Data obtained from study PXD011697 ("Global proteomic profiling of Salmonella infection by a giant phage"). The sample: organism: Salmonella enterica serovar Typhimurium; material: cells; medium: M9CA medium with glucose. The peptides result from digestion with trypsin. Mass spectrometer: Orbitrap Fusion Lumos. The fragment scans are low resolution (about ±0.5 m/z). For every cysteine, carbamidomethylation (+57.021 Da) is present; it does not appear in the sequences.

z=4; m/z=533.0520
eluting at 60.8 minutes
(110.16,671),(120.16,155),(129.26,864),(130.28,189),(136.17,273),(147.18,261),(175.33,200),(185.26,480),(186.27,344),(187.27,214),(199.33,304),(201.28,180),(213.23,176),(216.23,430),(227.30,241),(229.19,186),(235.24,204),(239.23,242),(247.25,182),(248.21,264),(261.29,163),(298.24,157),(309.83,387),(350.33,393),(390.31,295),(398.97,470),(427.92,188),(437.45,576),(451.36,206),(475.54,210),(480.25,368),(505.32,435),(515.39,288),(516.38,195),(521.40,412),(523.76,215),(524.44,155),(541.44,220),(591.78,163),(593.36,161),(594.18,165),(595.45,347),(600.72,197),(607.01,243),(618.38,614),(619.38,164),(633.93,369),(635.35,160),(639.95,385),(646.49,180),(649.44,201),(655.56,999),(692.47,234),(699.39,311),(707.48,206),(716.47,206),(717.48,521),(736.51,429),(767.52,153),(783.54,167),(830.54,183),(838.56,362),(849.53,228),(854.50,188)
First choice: VLHTLAGKPMVQHVIDAATK (prob. 99%)
Modified residues: none
Formula: C95H161N27O26S
Theoretical neutral mass: 2128.1827 Da
Precursor error: -1.8 ppm
Bond coverage: 15 of 19
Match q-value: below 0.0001
Order taken from the database: V1-L2, H3-T4, V11-Q12
Ions assigned: 147.18: y1, 248.21: y2, 390.31: y4, 505.32: y5, 618.38: y6, 309.83: y6^2+, 717.48: y7, 854.50: y8, 427.92: y8^2+, 541.44: y10^2+, 607.01: y11^2+, 655.56: y12^2+, 437.45: y12^3+, 480.25: y13^3+, 783.54: y15^2+, 639.95: y18^3+, 213.23: b2, 451.36: b4, 635.35: b6, 692.47: b7, 129.26: y1-H2O, 185.26: a2, 350.33: b3 or b10^3+, 110.16: H immonium, 619.38: y6 13C